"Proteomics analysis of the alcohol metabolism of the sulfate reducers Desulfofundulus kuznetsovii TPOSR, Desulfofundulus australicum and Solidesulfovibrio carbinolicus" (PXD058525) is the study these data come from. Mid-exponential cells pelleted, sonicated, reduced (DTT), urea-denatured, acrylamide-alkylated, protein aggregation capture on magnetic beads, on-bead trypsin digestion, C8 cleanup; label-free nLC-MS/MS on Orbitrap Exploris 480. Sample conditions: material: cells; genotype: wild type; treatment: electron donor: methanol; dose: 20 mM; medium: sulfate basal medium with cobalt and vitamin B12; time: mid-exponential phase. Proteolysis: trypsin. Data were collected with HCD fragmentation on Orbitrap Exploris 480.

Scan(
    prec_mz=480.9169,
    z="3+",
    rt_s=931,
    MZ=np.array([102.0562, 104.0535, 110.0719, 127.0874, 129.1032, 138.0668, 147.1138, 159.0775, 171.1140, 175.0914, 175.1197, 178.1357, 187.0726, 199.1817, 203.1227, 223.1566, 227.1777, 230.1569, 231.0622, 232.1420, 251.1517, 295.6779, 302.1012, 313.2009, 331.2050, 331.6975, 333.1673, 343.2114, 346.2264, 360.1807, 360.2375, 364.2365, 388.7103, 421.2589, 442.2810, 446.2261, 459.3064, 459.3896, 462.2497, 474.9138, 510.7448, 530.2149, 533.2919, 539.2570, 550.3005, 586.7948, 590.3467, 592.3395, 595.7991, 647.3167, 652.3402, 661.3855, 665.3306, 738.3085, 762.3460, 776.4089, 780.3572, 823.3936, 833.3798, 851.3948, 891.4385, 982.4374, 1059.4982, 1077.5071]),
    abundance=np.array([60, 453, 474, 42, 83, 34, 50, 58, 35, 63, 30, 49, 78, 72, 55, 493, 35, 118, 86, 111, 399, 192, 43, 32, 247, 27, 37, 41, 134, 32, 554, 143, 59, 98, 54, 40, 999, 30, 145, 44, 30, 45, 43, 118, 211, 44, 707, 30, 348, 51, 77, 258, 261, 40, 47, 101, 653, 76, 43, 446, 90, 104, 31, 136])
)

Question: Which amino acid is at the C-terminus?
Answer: The residue is lysine (K).

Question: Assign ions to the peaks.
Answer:
147.11,y_1
360.24,y_3
459.31,y_4
230.16,y_4^2
590.35,y_5
295.68,y_5^2
661.39,y_6
776.41,y_7
388.71,y_7^2
891.44,y_8
446.23,y_8^2
510.74,y_9^2
1077.51,y_10
539.26,y_10^2
595.80,y_11^2
652.34,y_12^2
251.15,b_2
364.24,b_3
421.26,b_4
550.30,b_5
665.33,b_6
333.17,b_6^2
780.36,b_7
851.39,b_8
982.44,b_9
129.10,y_1-H2O
343.21,y_3-NH3
442.28,y_4-NH3
1059.50,y_10-H2O
586.79,y_11-H2O^2
346.23,b_3-H2O
647.32,b_6-H2O
762.35,b_7-H2O
833.38,b_8-H2O
223.16,a_2
474.91,prec-H2O^3
159.08,GE-CO internal
171.11,LG internal
187.07,GE internal
199.18,IL-CO internal
227.18,IL internal
231.06,DD internal
302.10,GED internal
313.20,VGR internal
102.06,Imm-E
104.05,Imm-M
110.07,Imm-H

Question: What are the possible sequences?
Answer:
1) HILGEDDAMVGRK [99%]